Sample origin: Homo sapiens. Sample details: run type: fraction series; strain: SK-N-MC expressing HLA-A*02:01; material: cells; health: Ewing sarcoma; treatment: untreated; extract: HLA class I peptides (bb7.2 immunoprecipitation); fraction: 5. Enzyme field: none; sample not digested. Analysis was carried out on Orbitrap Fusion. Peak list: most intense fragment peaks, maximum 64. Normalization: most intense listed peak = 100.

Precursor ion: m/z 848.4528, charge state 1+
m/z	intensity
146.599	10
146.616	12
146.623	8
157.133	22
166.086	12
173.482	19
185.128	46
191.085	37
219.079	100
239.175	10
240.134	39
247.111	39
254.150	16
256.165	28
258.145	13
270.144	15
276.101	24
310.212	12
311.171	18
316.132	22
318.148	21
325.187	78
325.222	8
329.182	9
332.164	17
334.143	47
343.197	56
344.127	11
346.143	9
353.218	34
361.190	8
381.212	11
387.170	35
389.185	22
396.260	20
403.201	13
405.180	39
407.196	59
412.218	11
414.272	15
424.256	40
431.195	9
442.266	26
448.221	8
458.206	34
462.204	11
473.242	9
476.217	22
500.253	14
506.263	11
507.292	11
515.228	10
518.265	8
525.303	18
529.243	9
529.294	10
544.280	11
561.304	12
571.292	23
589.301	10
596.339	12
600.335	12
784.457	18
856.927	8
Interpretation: ALASVM(+15.99)AGL
Match probability: 0.55
Other contenders: AALSVM(+15.99)IAG (0.40); ALASVVAM(+15.99)A (0.05)
Another sequence also explains some of the peaks.
Neutral mass: 847.446 Da
Explained peaks under the best match: y4 (407.196), y5 (506.263), b2 (185.128), b3 (256.165), b4 (343.197), b5 (442.266), b6 (589.301), y4-H2O (389.185), y6-CH4SO (529.294), y7-CH4SO (600.335), b4-H2O (325.187), b5-H2O (424.256), b6-CH4SO (525.303), b6-H2O (571.292), b7-CH4SO (596.339), a2 (157.133), a5 (414.272), a6 (561.304), p-CH4SO (784.457), int(ASV-H2O) (240.134), int(ASV) (258.145), int(M(+15.99)AG) (276.101), int(SVM(+15.99)-H2O) (316.132), int(VM(+15.99)A) (318.148), int(SVM(+15.99)) (334.143), int(ASVM(+15.99)) (405.180)